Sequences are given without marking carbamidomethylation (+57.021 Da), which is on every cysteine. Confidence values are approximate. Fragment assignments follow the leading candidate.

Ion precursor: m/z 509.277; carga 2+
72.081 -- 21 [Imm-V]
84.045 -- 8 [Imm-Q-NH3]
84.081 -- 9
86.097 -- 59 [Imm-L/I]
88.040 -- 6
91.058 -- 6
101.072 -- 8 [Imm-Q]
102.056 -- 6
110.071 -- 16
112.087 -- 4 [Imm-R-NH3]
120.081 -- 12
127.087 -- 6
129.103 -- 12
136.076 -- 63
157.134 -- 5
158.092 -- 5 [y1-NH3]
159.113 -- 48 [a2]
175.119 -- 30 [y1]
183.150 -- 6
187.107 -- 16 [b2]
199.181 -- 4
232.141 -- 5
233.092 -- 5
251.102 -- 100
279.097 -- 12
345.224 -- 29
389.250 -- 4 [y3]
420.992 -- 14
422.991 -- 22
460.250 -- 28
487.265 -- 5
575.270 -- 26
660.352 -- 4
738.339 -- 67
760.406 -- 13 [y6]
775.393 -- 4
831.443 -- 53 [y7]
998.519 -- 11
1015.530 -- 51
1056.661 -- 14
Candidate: SVAGQWLTR
Reliability: good, 95%
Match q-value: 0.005 | Protein: 1-deoxy-D-xylulose 5-phosphate reductoisomerase (dxr, Q9KGU6) | Species: Pseudomonas aeruginosa

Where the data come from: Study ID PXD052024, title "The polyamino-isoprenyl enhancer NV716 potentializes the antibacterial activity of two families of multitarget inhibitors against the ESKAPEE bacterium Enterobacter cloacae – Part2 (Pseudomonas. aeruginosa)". Sample species: Pseudomonas aeruginosa BWHPSA046. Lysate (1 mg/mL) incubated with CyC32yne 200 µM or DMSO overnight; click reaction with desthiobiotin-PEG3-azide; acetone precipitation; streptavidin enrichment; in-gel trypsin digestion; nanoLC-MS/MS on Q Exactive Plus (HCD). Sample details: strain: PAO1; material: total cell lysate; extract: streptavidin enrichment of desthiobiotin-clicked proteins. Digestion enzyme: trypsin. Acquired on Q Exactive Plus. These are deconvoluted peaks, so an ion of higher charge, the precursor included, can appear at its 1+ m/z.